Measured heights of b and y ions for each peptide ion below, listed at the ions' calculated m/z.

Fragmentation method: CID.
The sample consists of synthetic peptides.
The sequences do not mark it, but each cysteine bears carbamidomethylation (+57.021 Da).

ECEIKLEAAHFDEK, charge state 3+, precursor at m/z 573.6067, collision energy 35
Masse 196.095 Int. 1 (y3++)
Masse 269.629 Int. 1 (y4++)
Masse 276.155 Int. 41 (y2)
Masse 290.081 Int. 2 (b2)
Masse 330.655 Int. 1 (b5++)
Masse 338.158 Int. 4 (y5++)
Masse 387.197 Int. 1 (b6++)
Masse 391.182 Int. 1 (y3)
Masse 409.196 Int. 7 (y7++)
Masse 419.123 Int. 1 (b3)
Masse 451.718 Int. 1 (b7++)
Masse 473.717 Int. 2 (y8++)
Masse 487.237 Int. 1 (b8++)
Masse 522.755 Int. 1 (b9++)
Masse 532.207 Int. 1 (b4)
Masse 538.251 Int. 6 (y4)
Masse 591.285 Int. 3 (b10++)
Masse 594.306 Int. 5 (y10++)
Masse 650.848 Int. 9 (y11++)
Masse 660.302 Int. 1 (b5)
Masse 664.819 Int. 2 (b11++)
Masse 675.310 Int. 5 (y5)
Masse 715.370 Int. 15 (y12++)
Masse 722.332 Int. 100 (b12++)
Masse 746.347 Int. 3 (y6)
Masse 773.386 Int. 1 (b6)
Masse 786.854 Int. 11 (b13++)
Masse 795.385 Int. 2 (y13++)
Masse 817.384 Int. 2 (y7)
Masse 902.429 Int. 2 (b7)
Masse 946.427 Int. 1 (y8)
Masse 973.466 Int. 1 (b8)
Masse 1044.503 Int. 1 (b9)
Masse 1059.510 Int. 1 (y9)
Masse 1187.605 Int. 1 (y10)

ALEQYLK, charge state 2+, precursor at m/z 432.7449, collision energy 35
Masse 147.113 Int. 11 (y1)
Masse 185.128 Int. 26 (b2)
Masse 260.197 Int. 5 (y2)
Masse 276.163 Int. 3 (y4++)
Masse 314.171 Int. 6 (b3)
Masse 340.684 Int. 3 (y5++)
Masse 397.226 Int. 15 (y6++)
Masse 423.260 Int. 87 (y3)
Masse 442.230 Int. 1 (b4)
Masse 551.319 Int. 17 (y4)
Masse 605.293 Int. 6 (b5)
Masse 680.361 Int. 100 (y5)
Masse 718.377 Int. 18 (b6)
Masse 793.445 Int. 2 (y6)

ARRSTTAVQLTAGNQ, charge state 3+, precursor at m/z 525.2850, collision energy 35
Masse 147.076 Int. 1 (y1)
Masse 228.146 Int. 1 (b2)
Masse 236.143 Int. 1 (b4++)
Masse 261.119 Int. 2 (y2)
Masse 286.667 Int. 1 (b5++)
Masse 318.141 Int. 3 (y3)
Masse 337.191 Int. 1 (b6++)
Masse 384.247 Int. 1 (b3)
Masse 389.178 Int. 3 (y4)
Masse 422.243 Int. 6 (b8++)
Masse 471.279 Int. 9 (b4)
Masse 486.273 Int. 13 (b9++)
Masse 490.226 Int. 3 (y5)
Masse 542.815 Int. 17 (b10++)
Masse 572.326 Int. 1 (b5)
Masse 593.339 Int. 35 (b11++)
Masse 603.310 Int. 1 (y6)
Masse 628.857 Int. 38 (b12++)
Masse 657.368 Int. 20 (b13++)
Masse 673.374 Int. 1 (b6)
Masse 673.855 Int. 1 (y13++)
Masse 714.389 Int. 100 (b14++)
Masse 731.368 Int. 2 (y7)
Masse 744.411 Int. 1 (b7)
Masse 751.905 Int. 1 (y14++)
Masse 830.437 Int. 1 (y8)
Masse 843.480 Int. 1 (b8)
Masse 901.474 Int. 1 (y9)
Masse 971.538 Int. 1 (b9)
Masse 1084.622 Int. 1 (b10)
Masse 1313.728 Int. 1 (b13)

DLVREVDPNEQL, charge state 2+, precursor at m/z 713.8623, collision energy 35
Masse 229.118 Int. 2 (b2)
Masse 260.160 Int. 5 (y2)
Masse 328.187 Int. 2 (b3)
Masse 389.203 Int. 2 (y3)
Masse 414.217 Int. 1 (b7++)
Masse 484.288 Int. 8 (b4)
Masse 503.246 Int. 2 (y4)
Masse 519.764 Int. 2 (b9++)
Masse 550.273 Int. 1 (y9++)
Masse 584.286 Int. 40 (b10++)
Masse 599.807 Int. 5 (y10++)
Masse 600.299 Int. 70 (y5)
Masse 613.330 Int. 25 (b5)
Masse 648.315 Int. 41 (b11++)
Masse 656.349 Int. 5 (y11++)
Masse 712.399 Int. 1 (b6)
Masse 715.326 Int. 1 (y6)
Masse 814.394 Int. 3 (y7)
Masse 827.426 Int. 100 (b7)
Masse 924.479 Int. 3 (b8)
Masse 943.437 Int. 5 (y8)
Masse 1038.521 Int. 8 (b9)
Masse 1099.538 Int. 6 (y9)
Masse 1167.564 Int. 26 (b10)
Masse 1198.606 Int. 1 (y10)
Masse 1295.623 Int. 1 (b11)

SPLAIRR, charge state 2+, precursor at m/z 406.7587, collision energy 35
Masse 175.119 Int. 92 (y1)
Masse 185.092 Int. 26 (b2)
Masse 258.174 Int. 13 (y4++)
Masse 298.176 Int. 29 (b3)
Masse 314.716 Int. 39 (y5++)
Masse 319.703 Int. 3 (b6++)
Masse 331.220 Int. 15 (y2)
Masse 363.243 Int. 75 (y6++)
Masse 369.213 Int. 29 (b4)
Masse 444.304 Int. 29 (y3)
Masse 482.297 Int. 10 (b5)
Masse 515.341 Int. 48 (y4)
Masse 628.425 Int. 19 (y5)
Masse 638.398 Int. 100 (b6)
Masse 725.478 Int. 1 (y6)